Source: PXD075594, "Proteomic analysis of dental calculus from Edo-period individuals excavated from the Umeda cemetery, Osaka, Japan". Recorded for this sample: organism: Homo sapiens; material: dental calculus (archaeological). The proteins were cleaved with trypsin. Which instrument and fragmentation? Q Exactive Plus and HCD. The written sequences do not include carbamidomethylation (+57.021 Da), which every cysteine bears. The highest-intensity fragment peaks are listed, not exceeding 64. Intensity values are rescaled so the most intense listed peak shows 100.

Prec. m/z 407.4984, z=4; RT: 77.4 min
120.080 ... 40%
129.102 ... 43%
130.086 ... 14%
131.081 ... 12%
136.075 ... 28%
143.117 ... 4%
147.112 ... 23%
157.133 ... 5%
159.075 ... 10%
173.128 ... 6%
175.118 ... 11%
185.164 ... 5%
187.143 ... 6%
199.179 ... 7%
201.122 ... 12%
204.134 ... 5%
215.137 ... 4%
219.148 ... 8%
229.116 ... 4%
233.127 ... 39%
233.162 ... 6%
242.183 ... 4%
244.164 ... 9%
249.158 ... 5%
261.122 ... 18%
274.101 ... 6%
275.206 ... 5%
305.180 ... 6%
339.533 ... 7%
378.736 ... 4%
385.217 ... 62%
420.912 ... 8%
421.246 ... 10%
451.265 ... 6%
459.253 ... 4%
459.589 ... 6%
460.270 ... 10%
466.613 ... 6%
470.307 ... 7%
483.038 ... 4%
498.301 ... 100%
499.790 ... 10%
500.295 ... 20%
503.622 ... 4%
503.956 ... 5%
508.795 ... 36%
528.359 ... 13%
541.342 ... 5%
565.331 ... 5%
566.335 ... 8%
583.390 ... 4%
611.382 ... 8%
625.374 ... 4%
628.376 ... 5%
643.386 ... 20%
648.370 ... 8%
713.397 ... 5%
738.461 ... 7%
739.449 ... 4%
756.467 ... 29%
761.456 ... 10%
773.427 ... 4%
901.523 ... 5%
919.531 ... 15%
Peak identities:
m/z 147.112: y_1
m/z 244.164: y_2
m/z 528.359: y_4
m/z 643.386: y_5
m/z 756.467: y_6
m/z 378.736: y_6²⁺
m/z 919.531: y_7
m/z 460.270: y_7²⁺
m/z 508.795: y_8²⁺
m/z 339.533: y_8³⁺
m/z 565.331: y_9²⁺
m/z 385.217: b_3
m/z 498.301: b_4
m/z 611.382: b_5
m/z 129.102: y_1-H2O
m/z 130.086: y_1-NH3
m/z 625.374: y_5-H2O
m/z 738.461: y_6-H2O
m/z 739.449: y_6-NH3
m/z 901.523: y_7-H2O
m/z 451.265: y_7-H2O²⁺
m/z 499.790: y_8-H2O²⁺
m/z 470.307: a_4
m/z 583.390: a_5
m/z 201.122: internal-LD-CO
m/z 229.116: internal-LD
m/z 233.127: internal-PY-CO
m/z 261.122: internal-PY
m/z 773.427: internal-PYLDRK
m/z 136.075: Imm-Y
Putative IDs:
#1 RLDLLPYLDRKPK, probability 99%
Formula: C75H127N21O19
Bonds covered: 9 of 12
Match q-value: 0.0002
Precursor neutral mass: 1625.964 Da